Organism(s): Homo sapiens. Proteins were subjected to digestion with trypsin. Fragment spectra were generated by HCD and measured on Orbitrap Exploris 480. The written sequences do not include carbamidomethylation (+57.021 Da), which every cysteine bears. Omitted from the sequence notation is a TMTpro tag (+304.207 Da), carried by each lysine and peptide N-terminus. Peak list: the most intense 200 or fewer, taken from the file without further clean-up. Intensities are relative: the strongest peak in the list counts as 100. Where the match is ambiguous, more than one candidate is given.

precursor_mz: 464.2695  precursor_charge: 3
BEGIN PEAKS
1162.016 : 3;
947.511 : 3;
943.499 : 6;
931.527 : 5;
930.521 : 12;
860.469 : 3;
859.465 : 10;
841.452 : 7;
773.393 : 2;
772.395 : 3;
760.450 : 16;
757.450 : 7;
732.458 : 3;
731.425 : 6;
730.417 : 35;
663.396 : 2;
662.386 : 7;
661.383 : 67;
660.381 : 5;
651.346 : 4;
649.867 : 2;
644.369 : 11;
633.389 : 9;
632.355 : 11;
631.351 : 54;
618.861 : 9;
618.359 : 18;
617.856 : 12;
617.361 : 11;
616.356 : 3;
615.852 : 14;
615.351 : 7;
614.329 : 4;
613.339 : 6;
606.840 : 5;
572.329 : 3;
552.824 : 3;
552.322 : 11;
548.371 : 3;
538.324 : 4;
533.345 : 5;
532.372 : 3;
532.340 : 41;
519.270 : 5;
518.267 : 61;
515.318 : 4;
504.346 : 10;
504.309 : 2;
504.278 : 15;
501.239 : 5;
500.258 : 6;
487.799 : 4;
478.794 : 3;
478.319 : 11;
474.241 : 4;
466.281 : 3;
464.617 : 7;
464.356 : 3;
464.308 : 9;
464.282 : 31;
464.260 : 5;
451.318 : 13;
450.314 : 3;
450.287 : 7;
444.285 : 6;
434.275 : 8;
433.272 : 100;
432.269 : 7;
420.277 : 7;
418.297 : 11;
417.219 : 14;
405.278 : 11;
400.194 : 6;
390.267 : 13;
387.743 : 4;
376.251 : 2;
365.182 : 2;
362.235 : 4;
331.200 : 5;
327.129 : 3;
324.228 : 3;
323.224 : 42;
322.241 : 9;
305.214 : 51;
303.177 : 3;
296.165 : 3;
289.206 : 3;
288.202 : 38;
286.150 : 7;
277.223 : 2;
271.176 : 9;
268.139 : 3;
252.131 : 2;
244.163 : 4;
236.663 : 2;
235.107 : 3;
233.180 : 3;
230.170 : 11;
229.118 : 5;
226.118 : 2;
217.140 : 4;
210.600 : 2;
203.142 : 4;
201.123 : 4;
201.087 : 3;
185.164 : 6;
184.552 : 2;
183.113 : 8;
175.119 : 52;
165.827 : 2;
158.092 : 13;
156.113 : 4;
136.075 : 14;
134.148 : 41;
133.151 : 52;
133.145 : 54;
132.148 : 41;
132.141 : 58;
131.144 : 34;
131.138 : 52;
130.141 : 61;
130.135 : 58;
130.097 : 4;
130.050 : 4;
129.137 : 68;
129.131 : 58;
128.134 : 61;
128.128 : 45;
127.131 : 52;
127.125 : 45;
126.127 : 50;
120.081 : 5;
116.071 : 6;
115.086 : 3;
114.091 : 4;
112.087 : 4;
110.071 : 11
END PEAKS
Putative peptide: QVEVLTNQR
P(correct): 99%
Chemical formula: C53[13C]7H104N16[15N]2O19 | Error: -2.4 ppm | Intensity explained: 72% | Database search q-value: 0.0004 | Neutral mass: 1389.787 Da | Residues whose order the peaks leave open: none
Labelled peaks: 112.087 -> imm. R-NH3, 126.127 -> tag reporter, 127.125 -> tag reporter, 127.131 -> tag reporter, 128.128 -> tag reporter, 128.134 -> tag reporter, 129.131 -> tag reporter, 129.137 -> tag reporter, 130.135 -> tag reporter, 130.141 -> tag reporter, 131.138 -> tag reporter, 131.144 -> tag reporter, 132.141 -> tag reporter, 132.148 -> tag reporter, 133.145 -> tag reporter, 133.151 -> tag reporter, 134.148 -> tag reporter, 158.092 -> y1-NH3, 175.119 -> y1, 201.123 -> internal VE-CO, 229.118 -> internal VE, 286.150 -> y2-NH3, 303.177 -> y2, 305.214 -> intact tag, 400.194 -> y3-NH3, 405.278 -> a1, 417.219 -> y3, 433.272 -> b1, 434.275 -> b1 isotope, 500.258 -> y4-H2O, 501.239 -> y4-NH3, 504.346 -> a2, 515.318 -> b2-NH3, 518.267 -> y4, 519.270 -> y4 isotope, 532.340 -> b2, 533.345 -> b2 isotope, 613.339 -> y5-H2O, 614.329 -> y5-NH3, 631.351 -> y5, 632.355 -> y5 isotope, 633.389 -> a3, 661.383 -> b3, 662.386 -> b3 isotope, 730.417 -> y6, 731.425 -> y6 isotope, 732.458 -> a4, 760.450 -> b4, 841.452 -> y7-H2O, 859.465 -> y7, 860.469 -> y7 isotope